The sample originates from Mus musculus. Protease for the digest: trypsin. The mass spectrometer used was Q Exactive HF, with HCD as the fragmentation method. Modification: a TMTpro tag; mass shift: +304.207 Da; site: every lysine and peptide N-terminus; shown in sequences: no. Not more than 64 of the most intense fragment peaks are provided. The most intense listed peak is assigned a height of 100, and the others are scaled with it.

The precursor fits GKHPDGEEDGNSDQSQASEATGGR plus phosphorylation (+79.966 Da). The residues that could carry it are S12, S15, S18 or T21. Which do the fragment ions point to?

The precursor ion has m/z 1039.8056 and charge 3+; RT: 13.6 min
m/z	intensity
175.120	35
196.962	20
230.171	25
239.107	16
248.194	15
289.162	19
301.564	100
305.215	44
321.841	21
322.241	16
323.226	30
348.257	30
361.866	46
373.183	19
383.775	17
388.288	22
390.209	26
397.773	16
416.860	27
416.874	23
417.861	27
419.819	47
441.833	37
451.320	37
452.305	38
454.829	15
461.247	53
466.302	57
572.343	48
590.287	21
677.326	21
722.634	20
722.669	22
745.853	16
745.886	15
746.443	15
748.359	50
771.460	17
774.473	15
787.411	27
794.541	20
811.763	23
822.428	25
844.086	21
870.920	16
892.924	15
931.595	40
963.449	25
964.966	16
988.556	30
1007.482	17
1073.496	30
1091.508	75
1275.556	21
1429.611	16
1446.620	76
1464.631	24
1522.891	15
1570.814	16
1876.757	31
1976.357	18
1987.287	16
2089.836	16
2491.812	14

y10 at 963.449 and y11 at 1091.508: consistent with S12, not with S15. Evidence: y8 at 748.359, y10 at 963.449 and y11 at 1091.508. Fits S12. Does not fit S18. The observation of y5 at 461.247, y8 at 748.359 and y11 at 1091.508 is consistent with S12 and inconsistent with T21. site: S12 | peptide: GKHPDGEEDGNS[Phospho]DQSQASEATGGR.

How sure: 99%
Annotation: 175.120: y1; 289.162: y3; 390.209: y4; 461.247: y5; 590.287: y6; 677.326: y7; 748.359: y8; 963.449: y10; 1091.508: y11; 794.541: b2; 397.773: b2++; 931.595: b3; 466.302: b3++; 572.343: b5++; 787.411: b9++; 373.183: y4-NH3; 1073.496: y11-H2O; 1275.556: y13-H3PO4; 1446.620: y15-H3PO4; 1876.757: y19-H3PO4; 964.966: b13-H3PO4++; 305.215: intact tag